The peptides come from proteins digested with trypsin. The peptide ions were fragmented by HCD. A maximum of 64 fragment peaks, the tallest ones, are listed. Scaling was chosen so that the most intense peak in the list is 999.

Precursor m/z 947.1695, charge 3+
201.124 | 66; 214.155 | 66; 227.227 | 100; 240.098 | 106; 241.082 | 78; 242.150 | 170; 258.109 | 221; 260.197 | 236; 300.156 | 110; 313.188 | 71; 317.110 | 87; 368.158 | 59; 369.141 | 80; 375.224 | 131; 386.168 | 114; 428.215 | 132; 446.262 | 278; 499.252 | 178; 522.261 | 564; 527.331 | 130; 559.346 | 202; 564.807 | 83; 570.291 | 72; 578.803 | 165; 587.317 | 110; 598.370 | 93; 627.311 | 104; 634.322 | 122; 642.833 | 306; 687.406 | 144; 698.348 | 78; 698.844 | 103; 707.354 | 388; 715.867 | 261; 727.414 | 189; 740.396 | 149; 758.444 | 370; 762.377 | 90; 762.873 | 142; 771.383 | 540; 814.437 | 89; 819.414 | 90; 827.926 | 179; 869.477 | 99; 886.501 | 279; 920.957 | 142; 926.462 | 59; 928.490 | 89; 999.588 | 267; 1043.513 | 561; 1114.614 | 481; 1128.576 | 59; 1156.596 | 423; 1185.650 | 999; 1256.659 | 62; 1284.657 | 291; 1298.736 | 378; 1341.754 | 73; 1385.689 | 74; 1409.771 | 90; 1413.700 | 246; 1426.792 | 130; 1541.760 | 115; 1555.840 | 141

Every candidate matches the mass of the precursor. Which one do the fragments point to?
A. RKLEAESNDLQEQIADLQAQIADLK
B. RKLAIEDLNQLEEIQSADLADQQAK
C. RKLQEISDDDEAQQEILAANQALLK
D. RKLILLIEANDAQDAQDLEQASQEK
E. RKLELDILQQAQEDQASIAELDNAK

A, RKLEAESNDLQEQIADLQAQIADLK. The matched b and y ions number 30 for A, 0 for B, 1 for C, 0 for D and 1 for E.

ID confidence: 99%
Marked peaks:
  260.20 y2
  375.22 y3
  446.26 y4
  559.35 y5
  687.41 y6
  758.44 y7
  886.50 y8
  999.59 y9
  1114.61 y10
  1185.65 y11
  1298.74 y12
  1426.79 y13
  1555.84 y14
  527.33 b4
  598.37 b5
  727.41 b6
  814.44 b7
  928.49 b8
  1043.51 b9
  522.26 b9²⁺
  1156.60 b10
  578.80 b10²⁺
  1284.66 b11
  642.83 b11²⁺
  1413.70 b12
  707.35 b12²⁺
  1541.76 b13
  771.38 b13²⁺
  827.93 b14²⁺
  920.96 b16²⁺
  869.48 y8-NH3
  1409.77 y13-NH3
  570.29 b10-NH3²⁺
  634.32 b11-NH3²⁺
  698.35 b12-H2O²⁺
  698.84 b12-NH3²⁺
  762.38 b13-H2O²⁺
  762.87 b13-NH3²⁺
  819.41 b14-NH3²⁺
  1256.66 a11
  214.16 internal-LQ-CO
  240.10 internal-QE-H2O
  242.15 internal-LQ
  258.11 internal-QE
  300.16 internal-IAD
  313.19 internal-QIA
  317.11 internal-SND
  368.16 internal-QEQ-H2O
  386.17 internal-QEQ
  428.22 internal-QIAD
  499.25 internal-LQEQ